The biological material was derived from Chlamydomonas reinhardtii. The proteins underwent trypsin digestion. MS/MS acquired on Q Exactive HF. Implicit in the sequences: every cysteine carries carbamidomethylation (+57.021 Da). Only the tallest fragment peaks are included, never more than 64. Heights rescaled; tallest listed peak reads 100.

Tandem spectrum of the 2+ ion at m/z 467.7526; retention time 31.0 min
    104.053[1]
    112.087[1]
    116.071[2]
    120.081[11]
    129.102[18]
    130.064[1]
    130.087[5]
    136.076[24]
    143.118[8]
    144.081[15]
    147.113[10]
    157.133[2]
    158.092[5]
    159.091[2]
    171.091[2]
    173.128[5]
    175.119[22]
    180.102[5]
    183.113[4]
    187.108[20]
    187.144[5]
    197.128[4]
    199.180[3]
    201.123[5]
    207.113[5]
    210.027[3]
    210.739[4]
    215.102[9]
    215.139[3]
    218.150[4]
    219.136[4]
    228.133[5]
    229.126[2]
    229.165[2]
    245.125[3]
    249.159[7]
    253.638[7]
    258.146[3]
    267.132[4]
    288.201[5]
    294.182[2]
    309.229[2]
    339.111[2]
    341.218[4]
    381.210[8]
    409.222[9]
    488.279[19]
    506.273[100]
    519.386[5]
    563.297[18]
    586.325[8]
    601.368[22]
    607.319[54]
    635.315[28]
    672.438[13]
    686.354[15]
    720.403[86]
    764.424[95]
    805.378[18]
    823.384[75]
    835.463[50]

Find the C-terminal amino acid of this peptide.
R, that is, arginine.

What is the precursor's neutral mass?
That works out to 933.491 Da: (m/z − 1.00728) × 2.

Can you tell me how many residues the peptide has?
Residue count: 8.

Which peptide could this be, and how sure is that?
DVITPFSR - near certain, 99%

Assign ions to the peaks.
506.273 y(4), 720.403 y(6), 607.319 y(5), 175.119 y(1), 187.108 a(2), 120.081 imm(F), 215.102 b(2), 409.222 y(3), 253.638 y(4)++, 158.092 y(1)-NH3, 245.125 y(2)-NH3, 112.087 imm(R-NH3)

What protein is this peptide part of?
Uncharacterized protein (CHLRE_09g396438v5, A0A2K3DEL6), residues 29 to 36.

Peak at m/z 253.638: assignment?
m/z 253.638 is labelled y(4)++, which refers to the last 4 residues (PFSR), charge 2+.

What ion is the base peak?
What appears at m/z 506.273 is y(4), namely the last 4 residues (PFSR), charge 1+.